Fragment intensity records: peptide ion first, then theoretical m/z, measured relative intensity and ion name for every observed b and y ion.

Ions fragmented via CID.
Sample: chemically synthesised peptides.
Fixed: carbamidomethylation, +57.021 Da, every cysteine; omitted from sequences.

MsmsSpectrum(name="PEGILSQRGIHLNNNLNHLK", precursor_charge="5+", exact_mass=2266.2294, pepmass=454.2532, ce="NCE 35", data=[(147.113,387,"y1"),(171.104,536,"y4+++"),(199.132,1880,"y3++"),(227.103,1375,"b2"),(256.153,331,"y4++"),(260.197,1116,"y2"),(284.124,954,"b3"),(312.695,773,"y5++"),(360.537,690,"y9+++"),(396.888,4568,"b11+++"),(397.208,4568,"b4"),(397.256,4568,"y3"),(406.223,385,"y10+++"),(434.582,1083,"b12+++"),(441.246,1362,"b8++"),(443.918,1177,"y11+++"),(462.925,100,"y12+++"),(469.756,627,"b9++"),(472.597,676,"b13+++"),(483.759,334,"y8++"),(510.611,5977,"b14+++"),(511.299,5762,"y4"),(526.298,980,"b10++"),(540.301,884,"y9++"),(548.625,9844,"b15+++"),(557.645,637,"y14+++"),(586.655,3306,"y15+++"),(594.828,4104,"b11++"),(597.324,1070,"b6"),(608.831,829,"y10++"),(624.334,10000,"b17+++"),(624.350,10000,"y16+++"),(624.383,10000,"y5"),(651.370,274,"b12++"),(662.045,202,"y17+++"),(665.373,513,"y11++"),(708.391,591,"b13++"),(725.383,76,"b7"),(738.426,257,"y6"),(765.413,630,"b14++"),(822.434,1093,"b15++"),(852.469,94,"y7"),(878.976,271,"b16++"),(881.484,18,"b8"),(938.505,73,"b9"),(966.512,39,"y8"),(992.564,22,"y17++"),(1051.589,99,"b10")])

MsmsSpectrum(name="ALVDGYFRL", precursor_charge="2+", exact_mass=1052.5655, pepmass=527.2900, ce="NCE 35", data=[(185.128,3630,"b2"),(284.197,2437,"b3"),(288.203,770,"y2"),(328.182,102,"y5++"),(399.224,2313,"b4"),(435.229,7451,"y7++"),(435.271,7451,"y3"),(456.245,869,"b5"),(461.743,8228,"b8++"),(491.771,775,"y8++"),(598.335,1581,"y4"),(619.309,1240,"b6"),(655.356,4695,"y5"),(766.377,348,"b7"),(770.383,10000,"y6"),(869.452,8179,"y7"),(922.478,819,"b8")])

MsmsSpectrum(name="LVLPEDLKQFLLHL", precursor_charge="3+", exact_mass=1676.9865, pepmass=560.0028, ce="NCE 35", data=[(213.160,1102,"b2"),(269.161,42,"y2"),(321.702,9,"y5++"),(326.244,415,"b3"),(382.245,34,"y3"),(385.732,25,"y6++"),(449.779,14,"y7++"),(454.776,11,"b8++"),(495.329,52,"y4"),(506.321,294,"y8++"),(518.805,16,"b9++"),(552.339,11,"b5"),(628.356,27,"y10++"),(642.397,34,"y5"),(648.882,23,"b11++"),(667.366,193,"b6"),(676.882,2344,"y11++"),(733.424,10000,"y12++"),(770.456,40,"y6"),(773.953,32,"b13++"),(780.450,30,"b7"),(782.958,357,"y13++"),(898.551,7,"y7"),(908.545,12,"b8"),(1011.635,7,"y8"),(1126.662,2,"y9"),(1296.756,3,"b11"),(1409.840,6,"b12")])

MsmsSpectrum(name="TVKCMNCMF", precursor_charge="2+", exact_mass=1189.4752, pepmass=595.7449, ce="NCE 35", data=[(166.086,23,"y1"),(201.123,1757,"b2"),(245.128,109,"b4++"),(297.127,1571,"y2"),(329.218,894,"b3"),(447.685,2059,"b7++"),(457.157,2744,"y3"),(489.249,1227,"b4"),(495.687,1285,"y7++"),(513.205,6270,"b8++"),(545.221,672,"y8++"),(571.200,3247,"y4"),(620.289,3052,"b5"),(702.241,415,"y5"),(734.332,2727,"b6"),(862.271,4758,"y6"),(894.363,3391,"b7"),(990.366,10000,"y7"),(1025.404,2800,"b8"),(1089.435,36,"y8")])

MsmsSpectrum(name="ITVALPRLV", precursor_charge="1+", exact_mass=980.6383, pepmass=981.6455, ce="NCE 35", data=[(314.207,43,"b3"),(385.245,1761,"b4"),(387.271,199,"y3"),(484.324,4158,"y4"),(498.329,629,"b5"),(595.381,76,"b6"),(597.408,1394,"y5"),(668.445,1539,"y6"),(751.482,10000,"b7"),(767.514,923,"y7"),(864.567,3855,"b8"),(868.561,264,"y8")])

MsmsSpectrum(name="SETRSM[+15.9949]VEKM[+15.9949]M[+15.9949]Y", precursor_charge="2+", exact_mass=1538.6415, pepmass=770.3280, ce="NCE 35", data=[(217.082,111,"b2"),(329.117,831,"y2"),(474.231,676,"b4"),(476.152,4253,"y3"),(533.716,669,"y8++"),(561.263,181,"b5"),(604.247,3662,"y4"),(606.273,2014,"b10++"),(611.767,712,"y9++"),(662.291,10000,"y10++"),(679.791,2947,"b11++"),(708.298,1792,"b6"),(726.812,114,"y11++"),(733.290,1385,"y5"),(807.367,2450,"b7"),(832.358,586,"y6"),(936.409,5459,"b8"),(979.393,57,"y7"),(1064.504,5405,"b9"),(1066.425,365,"y8"),(1211.539,1500,"b10")])

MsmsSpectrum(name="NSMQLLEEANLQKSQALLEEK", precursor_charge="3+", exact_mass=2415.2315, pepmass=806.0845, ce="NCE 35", data=[(259.645,106,"y4++"),(276.155,380,"y2"),(316.187,354,"y5++"),(333.123,995,"b3"),(405.198,685,"y3"),(459.251,77,"y8++"),(461.181,839,"b4"),(518.282,582,"y4"),(523.298,1148,"y9++"),(574.265,1600,"b5"),(587.327,807,"y10++"),(631.366,989,"y5"),(643.869,1041,"y11++"),(687.349,1389,"b6"),(700.891,1969,"y12++"),(702.403,1844,"y6"),(736.409,993,"y13++"),(750.380,439,"b13++"),(800.931,24,"y14++"),(816.392,282,"b7"),(830.462,559,"y7"),(857.925,837,"b15++"),(865.452,6992,"y15++"),(893.444,1062,"b16++"),(917.494,1650,"y8"),(921.994,10000,"y16++"),(945.435,280,"b8"),(978.536,8926,"y17++"),(1016.472,599,"b9"),(1045.589,267,"y9"),(1071.049,918,"b19++"),(1130.515,391,"b10"),(1135.570,378,"b20++"),(1173.647,121,"y10"),(1243.599,219,"b11"),(1371.657,349,"b12"),(1400.774,68,"y12"),(1586.784,19,"b14"),(1600.854,45,"y14")])

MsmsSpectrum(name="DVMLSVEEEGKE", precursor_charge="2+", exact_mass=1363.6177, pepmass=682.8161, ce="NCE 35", data=[(215.103,1003,"b2"),(276.155,741,"y2"),(333.177,1819,"y3"),(346.143,3733,"b3"),(410.190,113,"y7++"),(453.706,162,"y8++"),(459.227,3354,"b4"),(462.219,1689,"y4"),(510.248,271,"y9++"),(546.259,1786,"b5"),(575.768,3682,"y10++"),(591.262,3110,"y5"),(609.290,8755,"b11++"),(625.303,1842,"y11++"),(645.328,2529,"b6"),(720.305,3547,"y6"),(774.370,2693,"b7"),(819.373,2644,"y7"),(903.413,1865,"b8"),(906.405,8784,"y8"),(1019.489,3843,"y9"),(1032.455,3137,"b9"),(1089.477,2238,"b10"),(1150.530,2793,"y10"),(1217.572,10000,"b11"),(1249.598,7,"y11")])

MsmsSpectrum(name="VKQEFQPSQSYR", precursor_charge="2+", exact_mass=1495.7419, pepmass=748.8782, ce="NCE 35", data=[(228.171,352,"b2"),(338.182,282,"y2"),(356.229,479,"b3"),(369.182,111,"y6++"),(380.703,11,"b6++"),(425.214,638,"y3"),(429.229,24,"b7++"),(433.212,104,"y7++"),(485.272,368,"b4"),(553.273,283,"y4"),(571.267,191,"y9++"),(580.291,42,"b10++"),(632.340,813,"b5"),(635.297,409,"y10++"),(640.305,372,"y5"),(699.344,2008,"y11++"),(737.358,10000,"y6"),(760.399,1229,"b6"),(857.452,118,"b7"),(865.416,3049,"y7"),(944.484,145,"b8"),(1012.485,2827,"y8"),(1072.542,299,"b9"),(1141.527,2188,"y9"),(1159.574,111,"b10"),(1269.586,2642,"y10"),(1322.638,241,"b11"),(1397.681,8,"y11")])

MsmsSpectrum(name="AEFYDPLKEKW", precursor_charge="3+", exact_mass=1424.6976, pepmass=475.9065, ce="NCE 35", data=[(167.100,4,"y2++"),(201.087,1385,"b2"),(205.097,148,"y1"),(295.668,3,"y4++"),(333.192,31,"y2"),(348.155,148,"b3"),(352.211,9,"y5++"),(400.737,754,"y6++"),(458.250,529,"y7++"),(462.235,79,"y3"),(511.219,66,"b4"),(539.782,829,"y8++"),(590.330,53,"y4"),(613.316,10000,"y9++"),(626.246,124,"b5"),(677.838,511,"y10++"),(703.414,10,"y5"),(723.298,7,"b6"),(800.466,93,"y6"),(836.383,8,"b7"),(915.493,25,"y7"),(964.477,3,"b8"),(1093.520,6,"b9")])

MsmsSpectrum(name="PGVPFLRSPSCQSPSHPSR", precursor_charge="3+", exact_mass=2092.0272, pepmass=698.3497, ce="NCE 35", data=[(254.150,1826,"b3"),(262.151,210,"y2"),(292.151,66,"y5++"),(351.203,296,"b4"),(359.204,1176,"y3"),(384.193,352,"y7++"),(384.232,352,"b7++"),(448.223,304,"y8++"),(476.274,410,"b9++"),(496.263,643,"y4"),(498.271,831,"b5"),(528.238,553,"y9++"),(571.754,999,"y10++"),(583.295,2612,"y5"),(611.355,637,"b6"),(620.280,1065,"y11++"),(680.347,10000,"y6"),(707.351,155,"b13++"),(741.847,865,"y13++"),(755.877,135,"b14++"),(767.379,1019,"y7"),(767.456,1019,"b7"),(798.389,916,"y14++"),(799.393,561,"b15++"),(854.488,380,"b8"),(867.923,2177,"b16++"),(871.923,1083,"y15++"),(895.438,391,"y8"),(916.449,428,"b17++"),(951.541,383,"b9"),(969.984,186,"y17++"),(998.495,1467,"y18++"),(1038.573,291,"b10"),(1055.469,309,"y9"),(1142.501,84,"y10"),(1198.604,37,"b11"),(1326.586,157,"y12"),(1326.662,157,"b12"),(1413.694,73,"b13")])

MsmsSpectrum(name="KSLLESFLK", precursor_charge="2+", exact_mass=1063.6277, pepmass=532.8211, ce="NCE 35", data=[(216.134,250,"b2"),(221.655,6,"b4++"),(260.197,257,"y2"),(286.176,31,"b5++"),(312.174,226,"y5++"),(329.218,184,"b3"),(403.226,9,"b7++"),(407.265,218,"y3"),(425.258,245,"y7++"),(442.302,347,"b4"),(468.774,15,"y8++"),(494.297,1500,"y4"),(571.345,550,"b5"),(623.340,1674,"y5"),(658.377,114,"b6"),(736.424,1841,"y6"),(805.445,827,"b7"),(849.508,2749,"y7"),(918.529,2754,"b8"),(936.540,10000,"y8")])

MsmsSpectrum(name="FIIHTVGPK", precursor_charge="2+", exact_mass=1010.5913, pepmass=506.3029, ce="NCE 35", data=[(147.113,39,"y1"),(244.166,228,"y2"),(251.155,345,"y5++"),(256.155,3,"b4++"),(261.160,3120,"b2"),(301.187,851,"y3"),(319.685,987,"y6++"),(356.213,24,"b6++"),(374.244,428,"b3"),(376.227,7290,"y7++"),(384.724,8,"b7++"),(400.255,436,"y4"),(432.769,1265,"y8++"),(433.250,1265,"b8++"),(501.303,1407,"y5"),(511.303,91,"b4"),(612.350,243,"b5"),(638.362,5347,"y6"),(711.419,314,"b6"),(751.446,10000,"y7"),(768.440,287,"b7"),(864.530,199,"y8"),(865.493,126,"b8")])

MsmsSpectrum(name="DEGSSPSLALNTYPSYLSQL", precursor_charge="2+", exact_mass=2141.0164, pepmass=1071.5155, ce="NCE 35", data=[(302.098,16,"b3"),(347.193,420,"y3"),(389.130,136,"b4"),(460.277,406,"y4"),(476.162,197,"b5"),(573.215,49,"b6"),(623.340,363,"y5"),(660.247,206,"b7"),(710.372,119,"y6"),(773.331,1248,"b8"),(807.425,10000,"y7"),(844.368,1243,"b9"),(957.452,2094,"b10"),(970.488,2773,"y8"),(1071.495,11,"b11"),(1071.536,11,"y9"),(1172.543,1809,"b12"),(1185.579,2217,"y10"),(1298.663,1315,"y11"),(1335.606,6094,"b13"),(1369.700,1541,"y12"),(1432.659,100,"b14"),(1482.784,161,"y13"),(1519.691,344,"b15"),(1569.816,24,"y14"),(1666.869,663,"y15"),(1682.754,573,"b16"),(1753.901,264,"y16"),(1795.839,904,"b17"),(1840.933,13,"y17"),(1882.870,296,"b18"),(1897.954,1,"y18")])